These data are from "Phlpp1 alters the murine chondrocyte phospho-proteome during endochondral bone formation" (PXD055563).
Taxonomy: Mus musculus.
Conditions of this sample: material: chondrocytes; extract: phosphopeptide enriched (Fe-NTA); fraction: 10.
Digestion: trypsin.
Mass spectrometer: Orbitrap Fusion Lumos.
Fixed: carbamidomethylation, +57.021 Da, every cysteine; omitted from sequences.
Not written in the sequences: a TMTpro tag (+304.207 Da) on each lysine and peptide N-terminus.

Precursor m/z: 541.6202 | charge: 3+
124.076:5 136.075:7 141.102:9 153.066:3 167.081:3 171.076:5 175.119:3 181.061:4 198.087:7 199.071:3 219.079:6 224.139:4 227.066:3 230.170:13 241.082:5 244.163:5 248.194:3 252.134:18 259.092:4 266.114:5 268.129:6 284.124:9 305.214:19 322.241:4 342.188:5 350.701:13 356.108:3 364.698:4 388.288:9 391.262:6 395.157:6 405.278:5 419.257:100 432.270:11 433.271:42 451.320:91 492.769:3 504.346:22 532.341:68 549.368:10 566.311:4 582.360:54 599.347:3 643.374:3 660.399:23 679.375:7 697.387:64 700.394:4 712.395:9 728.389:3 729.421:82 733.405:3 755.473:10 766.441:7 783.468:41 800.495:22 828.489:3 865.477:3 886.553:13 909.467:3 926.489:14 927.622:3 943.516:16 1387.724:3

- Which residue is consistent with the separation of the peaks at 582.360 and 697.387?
  The difference is 115.027, which corresponds to aspartate (D), residue mass 115.027.

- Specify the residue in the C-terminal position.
  That is lysine (K).

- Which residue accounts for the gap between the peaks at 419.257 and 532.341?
  The step is 113.084; leucine or isoleucine (L/I) has residue mass 113.084 and matches it.

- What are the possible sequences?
  NLQS(+79.97)VDMK
Est. probability: 99%

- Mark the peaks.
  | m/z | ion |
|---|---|
| 451.320 | y1 |
| 582.360 | y2 |
| 697.387 | y3 |
| 419.257 | b1 |
| 532.341 | b2 |
| 660.399 | b3 |
| 679.375 | y3-H2O |
| 865.477 | y5-H3PO4 |
| 643.374 | b3-NH3 |
| 729.421 | b4-H3PO4 |
| 828.489 | b5-H3PO4 |
| 943.516 | b6-H3PO4 |
| 391.262 | a1 |
| 504.346 | a2 |
| 305.214 | cleaved tag |

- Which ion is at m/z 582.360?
  m/z 582.360 is labelled y2, which refers to the last 2 residues (MK), charge 1+.

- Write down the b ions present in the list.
  b1, b2 and b3.

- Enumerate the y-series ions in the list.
  y1, y2 and y3.

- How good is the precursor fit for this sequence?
  Error in ppm: -0.5 (calculated m/z 541.6205).